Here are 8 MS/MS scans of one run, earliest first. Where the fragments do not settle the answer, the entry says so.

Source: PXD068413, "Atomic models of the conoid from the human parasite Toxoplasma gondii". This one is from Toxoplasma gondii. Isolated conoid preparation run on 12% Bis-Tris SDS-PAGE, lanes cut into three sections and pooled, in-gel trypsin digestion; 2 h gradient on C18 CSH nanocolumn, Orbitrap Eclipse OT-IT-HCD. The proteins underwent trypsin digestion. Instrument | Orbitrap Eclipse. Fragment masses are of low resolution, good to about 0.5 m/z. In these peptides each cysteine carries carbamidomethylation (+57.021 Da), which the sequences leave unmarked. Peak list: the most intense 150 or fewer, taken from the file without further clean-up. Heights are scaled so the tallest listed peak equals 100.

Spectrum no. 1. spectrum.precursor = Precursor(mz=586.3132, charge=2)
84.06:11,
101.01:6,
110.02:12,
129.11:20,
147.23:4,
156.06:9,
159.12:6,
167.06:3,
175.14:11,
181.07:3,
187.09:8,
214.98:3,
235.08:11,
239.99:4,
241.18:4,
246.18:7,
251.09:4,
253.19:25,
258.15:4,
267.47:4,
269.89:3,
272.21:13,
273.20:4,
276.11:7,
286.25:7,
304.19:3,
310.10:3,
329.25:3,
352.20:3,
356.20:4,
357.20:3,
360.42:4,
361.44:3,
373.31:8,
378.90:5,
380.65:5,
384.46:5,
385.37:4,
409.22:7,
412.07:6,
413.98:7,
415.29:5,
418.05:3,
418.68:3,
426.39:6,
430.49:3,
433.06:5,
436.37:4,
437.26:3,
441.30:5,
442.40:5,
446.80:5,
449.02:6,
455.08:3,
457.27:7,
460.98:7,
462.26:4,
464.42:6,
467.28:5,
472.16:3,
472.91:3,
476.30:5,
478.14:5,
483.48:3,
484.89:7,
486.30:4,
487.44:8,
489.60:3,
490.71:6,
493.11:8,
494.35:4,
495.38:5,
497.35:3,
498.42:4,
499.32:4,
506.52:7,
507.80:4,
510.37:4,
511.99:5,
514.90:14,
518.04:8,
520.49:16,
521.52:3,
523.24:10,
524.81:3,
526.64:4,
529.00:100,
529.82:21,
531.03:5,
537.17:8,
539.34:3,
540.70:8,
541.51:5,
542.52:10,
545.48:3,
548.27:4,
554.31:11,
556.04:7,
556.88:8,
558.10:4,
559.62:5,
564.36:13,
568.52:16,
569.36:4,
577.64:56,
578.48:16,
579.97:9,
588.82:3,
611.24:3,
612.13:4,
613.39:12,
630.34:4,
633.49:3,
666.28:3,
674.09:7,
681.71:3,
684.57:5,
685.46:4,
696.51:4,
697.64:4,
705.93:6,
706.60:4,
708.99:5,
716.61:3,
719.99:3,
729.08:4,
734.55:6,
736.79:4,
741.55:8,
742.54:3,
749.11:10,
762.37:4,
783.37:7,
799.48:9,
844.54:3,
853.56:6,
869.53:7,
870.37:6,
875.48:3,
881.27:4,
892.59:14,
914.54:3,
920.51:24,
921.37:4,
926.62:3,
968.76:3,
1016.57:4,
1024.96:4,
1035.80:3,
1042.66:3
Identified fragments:
y1	175.14
y3	373.31
y9(2+)	529.00
b2	187.09
b3	286.25
b5	542.52
b7	799.48
y5-17	613.39
y6-17	741.55
a2	159.12
prec-18(2+)	577.64
y6-17 iso1	742.54
Possible sequences: {"DAVQQTRPTR": "80%"}

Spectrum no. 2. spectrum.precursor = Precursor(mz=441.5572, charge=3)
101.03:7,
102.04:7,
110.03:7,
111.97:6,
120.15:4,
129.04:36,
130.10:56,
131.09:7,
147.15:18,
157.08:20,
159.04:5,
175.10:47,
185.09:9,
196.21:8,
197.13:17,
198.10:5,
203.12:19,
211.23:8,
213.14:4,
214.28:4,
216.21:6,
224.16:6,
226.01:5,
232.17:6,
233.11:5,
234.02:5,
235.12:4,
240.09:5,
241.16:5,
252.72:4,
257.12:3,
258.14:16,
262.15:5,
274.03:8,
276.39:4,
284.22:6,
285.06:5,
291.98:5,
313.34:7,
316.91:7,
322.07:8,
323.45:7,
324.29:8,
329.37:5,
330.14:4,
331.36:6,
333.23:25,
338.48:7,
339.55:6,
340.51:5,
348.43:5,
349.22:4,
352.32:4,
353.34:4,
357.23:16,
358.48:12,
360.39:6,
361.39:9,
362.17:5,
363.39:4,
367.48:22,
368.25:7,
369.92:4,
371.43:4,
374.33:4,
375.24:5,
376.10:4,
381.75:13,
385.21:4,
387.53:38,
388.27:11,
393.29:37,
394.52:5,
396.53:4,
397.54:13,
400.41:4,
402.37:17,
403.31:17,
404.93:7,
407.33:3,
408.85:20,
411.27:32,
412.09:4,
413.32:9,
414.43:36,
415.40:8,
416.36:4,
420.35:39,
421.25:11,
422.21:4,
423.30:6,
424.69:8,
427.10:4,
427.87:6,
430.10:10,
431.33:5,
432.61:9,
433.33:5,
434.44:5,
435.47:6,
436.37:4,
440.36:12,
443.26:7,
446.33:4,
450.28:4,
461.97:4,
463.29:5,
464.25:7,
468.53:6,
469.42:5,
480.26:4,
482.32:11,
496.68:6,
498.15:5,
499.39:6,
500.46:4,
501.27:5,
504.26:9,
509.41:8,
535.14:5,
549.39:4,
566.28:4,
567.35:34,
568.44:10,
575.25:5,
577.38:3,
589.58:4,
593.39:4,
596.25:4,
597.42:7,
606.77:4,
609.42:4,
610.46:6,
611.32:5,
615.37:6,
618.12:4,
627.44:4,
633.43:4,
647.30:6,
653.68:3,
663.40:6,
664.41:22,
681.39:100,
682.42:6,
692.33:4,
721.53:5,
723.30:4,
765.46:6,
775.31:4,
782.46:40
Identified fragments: -
Possible sequences: unidentified

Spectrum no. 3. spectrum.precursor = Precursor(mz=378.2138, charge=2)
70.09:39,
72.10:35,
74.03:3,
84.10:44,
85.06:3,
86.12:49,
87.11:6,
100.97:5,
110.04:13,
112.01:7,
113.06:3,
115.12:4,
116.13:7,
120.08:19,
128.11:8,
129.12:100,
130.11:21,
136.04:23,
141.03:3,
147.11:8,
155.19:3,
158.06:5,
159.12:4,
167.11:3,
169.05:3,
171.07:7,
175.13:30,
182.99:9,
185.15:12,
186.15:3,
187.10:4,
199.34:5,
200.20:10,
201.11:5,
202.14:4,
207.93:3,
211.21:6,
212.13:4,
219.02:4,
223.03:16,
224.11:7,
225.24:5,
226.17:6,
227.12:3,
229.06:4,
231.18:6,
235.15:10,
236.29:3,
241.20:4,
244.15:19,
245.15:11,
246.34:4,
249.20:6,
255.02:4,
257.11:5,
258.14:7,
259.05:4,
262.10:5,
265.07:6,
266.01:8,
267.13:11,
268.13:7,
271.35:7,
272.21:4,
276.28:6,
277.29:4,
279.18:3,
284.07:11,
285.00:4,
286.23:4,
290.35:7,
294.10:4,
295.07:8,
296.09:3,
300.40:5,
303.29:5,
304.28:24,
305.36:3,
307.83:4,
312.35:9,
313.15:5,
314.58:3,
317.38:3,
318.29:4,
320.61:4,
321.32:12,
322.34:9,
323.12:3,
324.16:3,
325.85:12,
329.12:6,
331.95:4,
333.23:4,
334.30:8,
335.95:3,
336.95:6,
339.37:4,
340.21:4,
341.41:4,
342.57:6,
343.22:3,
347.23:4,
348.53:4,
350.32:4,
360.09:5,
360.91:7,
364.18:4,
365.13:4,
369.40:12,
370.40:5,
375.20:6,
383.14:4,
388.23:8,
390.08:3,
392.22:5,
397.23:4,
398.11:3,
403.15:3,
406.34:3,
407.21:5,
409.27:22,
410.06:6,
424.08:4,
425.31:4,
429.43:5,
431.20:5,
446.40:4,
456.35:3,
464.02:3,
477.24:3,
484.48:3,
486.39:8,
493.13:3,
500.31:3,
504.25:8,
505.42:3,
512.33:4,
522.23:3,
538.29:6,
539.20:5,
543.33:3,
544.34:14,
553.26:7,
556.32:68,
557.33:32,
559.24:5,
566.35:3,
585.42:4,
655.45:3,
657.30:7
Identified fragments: -
Possible sequences: no confident match

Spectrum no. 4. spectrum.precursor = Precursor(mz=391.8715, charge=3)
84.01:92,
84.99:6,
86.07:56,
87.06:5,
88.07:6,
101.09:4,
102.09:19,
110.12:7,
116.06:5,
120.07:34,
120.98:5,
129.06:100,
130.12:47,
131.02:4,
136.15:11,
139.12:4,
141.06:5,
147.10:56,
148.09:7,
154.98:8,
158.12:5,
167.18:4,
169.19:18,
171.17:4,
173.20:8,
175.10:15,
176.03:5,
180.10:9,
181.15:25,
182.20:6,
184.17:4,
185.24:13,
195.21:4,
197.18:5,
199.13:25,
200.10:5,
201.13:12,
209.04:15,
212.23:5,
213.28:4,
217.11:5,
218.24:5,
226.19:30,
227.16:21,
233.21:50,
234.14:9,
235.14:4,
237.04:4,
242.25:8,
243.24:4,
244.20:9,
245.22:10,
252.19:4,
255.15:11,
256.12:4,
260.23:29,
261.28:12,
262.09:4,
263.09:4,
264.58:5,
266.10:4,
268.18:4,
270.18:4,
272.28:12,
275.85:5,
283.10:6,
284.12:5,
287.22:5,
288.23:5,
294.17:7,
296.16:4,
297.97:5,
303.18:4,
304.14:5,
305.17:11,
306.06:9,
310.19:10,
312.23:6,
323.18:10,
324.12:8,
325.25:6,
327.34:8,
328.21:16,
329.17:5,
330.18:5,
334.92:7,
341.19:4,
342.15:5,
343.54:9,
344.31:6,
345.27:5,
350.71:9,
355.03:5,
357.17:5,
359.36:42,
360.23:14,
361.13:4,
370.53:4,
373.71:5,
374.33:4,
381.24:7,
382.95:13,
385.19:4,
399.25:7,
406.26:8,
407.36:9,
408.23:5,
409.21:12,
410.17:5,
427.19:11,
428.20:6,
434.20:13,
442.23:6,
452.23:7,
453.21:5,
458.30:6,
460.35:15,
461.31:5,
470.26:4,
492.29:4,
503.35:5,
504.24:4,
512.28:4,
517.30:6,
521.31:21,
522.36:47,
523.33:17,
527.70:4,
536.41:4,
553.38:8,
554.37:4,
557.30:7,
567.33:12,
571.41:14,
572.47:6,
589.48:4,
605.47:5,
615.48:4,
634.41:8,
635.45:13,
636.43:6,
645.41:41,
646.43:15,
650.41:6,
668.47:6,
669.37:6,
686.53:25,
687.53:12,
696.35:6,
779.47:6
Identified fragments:
y1	147.10
y2	260.23
y3	359.36
y4	460.35
y5	589.48
y6	686.53
y1-18	129.06
y2-18	242.25
a1	102.09
immonium L/I	86.07
y4 iso1	461.31
y6 iso1	687.53
Possible sequences: {"EDDKPETVIK": "90%"}
PTMs: none | Residues whose order the peaks leave open: E1-K4

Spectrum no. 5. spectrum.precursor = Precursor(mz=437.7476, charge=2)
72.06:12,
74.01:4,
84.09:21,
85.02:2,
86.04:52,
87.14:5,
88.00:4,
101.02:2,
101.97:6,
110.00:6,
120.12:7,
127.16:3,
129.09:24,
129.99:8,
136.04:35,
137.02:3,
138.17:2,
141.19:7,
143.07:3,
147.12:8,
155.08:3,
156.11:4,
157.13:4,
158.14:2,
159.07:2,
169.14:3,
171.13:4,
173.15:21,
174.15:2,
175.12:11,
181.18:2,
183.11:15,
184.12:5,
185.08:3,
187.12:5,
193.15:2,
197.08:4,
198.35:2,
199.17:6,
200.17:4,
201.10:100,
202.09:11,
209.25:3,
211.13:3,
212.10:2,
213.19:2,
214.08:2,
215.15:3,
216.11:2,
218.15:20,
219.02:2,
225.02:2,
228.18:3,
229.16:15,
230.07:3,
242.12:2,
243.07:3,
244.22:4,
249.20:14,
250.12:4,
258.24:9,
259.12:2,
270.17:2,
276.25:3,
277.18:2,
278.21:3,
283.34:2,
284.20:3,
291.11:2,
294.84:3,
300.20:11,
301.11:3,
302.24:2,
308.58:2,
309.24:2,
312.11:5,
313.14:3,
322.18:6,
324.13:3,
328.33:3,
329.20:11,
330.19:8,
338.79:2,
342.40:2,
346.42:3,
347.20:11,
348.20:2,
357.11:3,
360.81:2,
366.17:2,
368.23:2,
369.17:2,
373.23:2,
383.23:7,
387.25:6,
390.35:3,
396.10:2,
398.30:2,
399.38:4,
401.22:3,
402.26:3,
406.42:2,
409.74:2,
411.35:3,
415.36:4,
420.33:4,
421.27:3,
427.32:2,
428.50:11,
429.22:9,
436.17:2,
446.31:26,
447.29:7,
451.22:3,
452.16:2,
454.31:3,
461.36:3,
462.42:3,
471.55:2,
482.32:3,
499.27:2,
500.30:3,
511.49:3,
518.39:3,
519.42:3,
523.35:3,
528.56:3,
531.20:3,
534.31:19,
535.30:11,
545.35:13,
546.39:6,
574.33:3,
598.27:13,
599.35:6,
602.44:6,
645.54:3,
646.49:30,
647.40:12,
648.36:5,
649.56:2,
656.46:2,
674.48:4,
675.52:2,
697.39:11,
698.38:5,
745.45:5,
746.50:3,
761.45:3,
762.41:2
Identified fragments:
y1	147.12
y2	218.15
y3	347.20
y4	446.31
y5	545.35
y6	646.49
b2	229.16
y1-18	129.09
y3-18	329.20
b2-18	211.13
a2	201.10
immonium V	72.06
immonium L/I	86.04
y4 iso1	447.29
y5 iso1	546.39
y6 iso1	647.40
Possible sequences: {"DLTVVEAK": "90%"}
PTMs: none | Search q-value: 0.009 | Residues whose order the peaks leave open: D1-L2

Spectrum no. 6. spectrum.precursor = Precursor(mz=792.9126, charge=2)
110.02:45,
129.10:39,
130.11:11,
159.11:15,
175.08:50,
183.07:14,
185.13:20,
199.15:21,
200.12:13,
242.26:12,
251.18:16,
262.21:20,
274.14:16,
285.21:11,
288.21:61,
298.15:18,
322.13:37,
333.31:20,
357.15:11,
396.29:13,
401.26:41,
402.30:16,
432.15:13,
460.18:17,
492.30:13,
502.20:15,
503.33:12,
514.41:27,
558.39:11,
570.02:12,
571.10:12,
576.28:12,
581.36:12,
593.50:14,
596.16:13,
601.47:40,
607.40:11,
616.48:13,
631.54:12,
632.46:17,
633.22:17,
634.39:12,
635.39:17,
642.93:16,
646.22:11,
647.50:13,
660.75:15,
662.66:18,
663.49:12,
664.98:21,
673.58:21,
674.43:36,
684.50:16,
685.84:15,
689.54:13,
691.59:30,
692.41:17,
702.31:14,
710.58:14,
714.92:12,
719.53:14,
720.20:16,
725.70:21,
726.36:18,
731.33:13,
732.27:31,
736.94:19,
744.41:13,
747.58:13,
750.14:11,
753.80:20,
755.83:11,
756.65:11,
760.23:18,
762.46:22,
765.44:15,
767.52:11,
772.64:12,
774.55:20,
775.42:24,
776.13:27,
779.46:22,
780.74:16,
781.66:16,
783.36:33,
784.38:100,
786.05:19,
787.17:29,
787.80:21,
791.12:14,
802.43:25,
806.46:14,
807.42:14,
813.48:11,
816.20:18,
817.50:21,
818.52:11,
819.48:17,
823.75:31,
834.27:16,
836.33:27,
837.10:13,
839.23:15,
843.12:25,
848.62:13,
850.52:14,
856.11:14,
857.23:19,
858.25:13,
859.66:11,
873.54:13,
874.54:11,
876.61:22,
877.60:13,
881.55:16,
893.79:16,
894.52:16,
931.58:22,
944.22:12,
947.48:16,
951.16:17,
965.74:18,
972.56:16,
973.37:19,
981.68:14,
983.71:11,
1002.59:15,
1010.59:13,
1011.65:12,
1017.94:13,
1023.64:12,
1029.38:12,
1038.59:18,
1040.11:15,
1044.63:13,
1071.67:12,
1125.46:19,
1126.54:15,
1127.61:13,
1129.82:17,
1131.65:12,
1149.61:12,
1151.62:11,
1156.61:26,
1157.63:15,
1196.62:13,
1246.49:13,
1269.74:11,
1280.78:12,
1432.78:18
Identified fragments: -
Possible sequences: no confident match

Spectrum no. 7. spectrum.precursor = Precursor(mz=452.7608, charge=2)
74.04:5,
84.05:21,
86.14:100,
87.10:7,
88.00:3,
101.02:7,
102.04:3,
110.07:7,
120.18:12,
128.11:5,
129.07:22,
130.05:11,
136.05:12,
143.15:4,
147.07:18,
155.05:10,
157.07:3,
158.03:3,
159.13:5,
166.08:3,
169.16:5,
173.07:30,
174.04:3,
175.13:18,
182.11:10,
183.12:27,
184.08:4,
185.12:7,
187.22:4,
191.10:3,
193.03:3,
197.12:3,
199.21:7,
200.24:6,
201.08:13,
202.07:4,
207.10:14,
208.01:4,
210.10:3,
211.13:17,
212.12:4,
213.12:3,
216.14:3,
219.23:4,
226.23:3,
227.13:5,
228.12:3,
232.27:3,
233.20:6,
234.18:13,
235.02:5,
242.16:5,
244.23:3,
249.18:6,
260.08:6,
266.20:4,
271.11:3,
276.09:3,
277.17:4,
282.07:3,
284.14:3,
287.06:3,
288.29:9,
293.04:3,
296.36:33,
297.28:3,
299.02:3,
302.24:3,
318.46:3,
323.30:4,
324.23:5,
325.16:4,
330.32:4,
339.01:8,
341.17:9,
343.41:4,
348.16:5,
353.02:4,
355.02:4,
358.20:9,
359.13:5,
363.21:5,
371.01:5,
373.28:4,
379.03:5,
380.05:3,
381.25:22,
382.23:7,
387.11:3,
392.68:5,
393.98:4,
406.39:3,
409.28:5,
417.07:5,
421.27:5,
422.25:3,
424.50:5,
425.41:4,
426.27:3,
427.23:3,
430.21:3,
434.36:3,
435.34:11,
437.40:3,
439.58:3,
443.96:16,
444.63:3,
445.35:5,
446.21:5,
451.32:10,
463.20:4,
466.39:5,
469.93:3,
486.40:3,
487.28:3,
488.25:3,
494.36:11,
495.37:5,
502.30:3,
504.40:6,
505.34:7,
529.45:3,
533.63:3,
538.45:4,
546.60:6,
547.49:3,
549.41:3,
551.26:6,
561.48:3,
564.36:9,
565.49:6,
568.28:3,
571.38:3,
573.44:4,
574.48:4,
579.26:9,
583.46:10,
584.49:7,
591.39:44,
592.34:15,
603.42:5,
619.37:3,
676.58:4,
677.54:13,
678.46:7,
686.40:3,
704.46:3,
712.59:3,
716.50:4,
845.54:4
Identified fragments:
y1	147.07
y2	234.18
y3	381.25
y4	494.36
y5	591.39
y5(2+)	296.36
y6	704.46
b2	201.08
y1-18	129.07
b2-18	183.12
a2	173.07
prec-18(2+)	443.96
immonium L/I	86.14
immonium F	120.18
y3 iso1	382.23
y4 iso1	495.37
y5 iso1	592.34
Possible sequences: {"EALPLFSK": "95%"}
PTMs: none | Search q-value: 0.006 | Residues whose order the peaks leave open: E1-A2

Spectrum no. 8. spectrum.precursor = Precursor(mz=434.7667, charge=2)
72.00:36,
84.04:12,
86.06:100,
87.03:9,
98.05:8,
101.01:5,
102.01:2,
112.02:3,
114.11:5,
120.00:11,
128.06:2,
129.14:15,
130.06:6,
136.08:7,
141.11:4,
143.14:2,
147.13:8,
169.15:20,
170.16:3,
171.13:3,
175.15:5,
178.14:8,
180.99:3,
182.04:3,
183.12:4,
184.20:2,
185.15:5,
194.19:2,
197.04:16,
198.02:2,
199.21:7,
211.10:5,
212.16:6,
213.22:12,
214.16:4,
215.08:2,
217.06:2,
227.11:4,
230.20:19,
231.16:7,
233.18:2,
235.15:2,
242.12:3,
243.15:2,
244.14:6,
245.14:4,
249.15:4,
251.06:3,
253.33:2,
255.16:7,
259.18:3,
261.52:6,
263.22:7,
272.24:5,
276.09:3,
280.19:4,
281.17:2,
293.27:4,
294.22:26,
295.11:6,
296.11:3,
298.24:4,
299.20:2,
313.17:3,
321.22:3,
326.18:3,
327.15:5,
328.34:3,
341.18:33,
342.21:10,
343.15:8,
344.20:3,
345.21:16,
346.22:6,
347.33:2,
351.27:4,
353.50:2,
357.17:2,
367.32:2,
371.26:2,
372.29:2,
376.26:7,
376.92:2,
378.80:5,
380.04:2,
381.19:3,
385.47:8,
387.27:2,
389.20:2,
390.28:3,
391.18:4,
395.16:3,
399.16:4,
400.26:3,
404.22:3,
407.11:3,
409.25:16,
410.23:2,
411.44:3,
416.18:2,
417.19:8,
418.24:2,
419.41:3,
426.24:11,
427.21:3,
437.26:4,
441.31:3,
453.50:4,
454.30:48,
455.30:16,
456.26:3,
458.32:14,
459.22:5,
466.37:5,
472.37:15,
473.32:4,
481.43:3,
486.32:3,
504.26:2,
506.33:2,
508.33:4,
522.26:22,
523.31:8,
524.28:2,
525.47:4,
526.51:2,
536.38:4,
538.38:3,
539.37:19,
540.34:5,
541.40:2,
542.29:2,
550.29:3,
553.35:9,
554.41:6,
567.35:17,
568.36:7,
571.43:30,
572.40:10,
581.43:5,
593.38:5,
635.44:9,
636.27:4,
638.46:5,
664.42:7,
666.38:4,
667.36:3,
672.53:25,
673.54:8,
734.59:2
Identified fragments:
y1	175.15
y2	272.24
y5	571.43
b2	185.15
b3	298.24
y5-18	553.35
immonium L/I	86.06
y5 iso1	572.40
Possible sequences: {"AILDLAPR": "85%"}
PTMs: none | Residues whose order the peaks leave open: A1-I2, D4-A6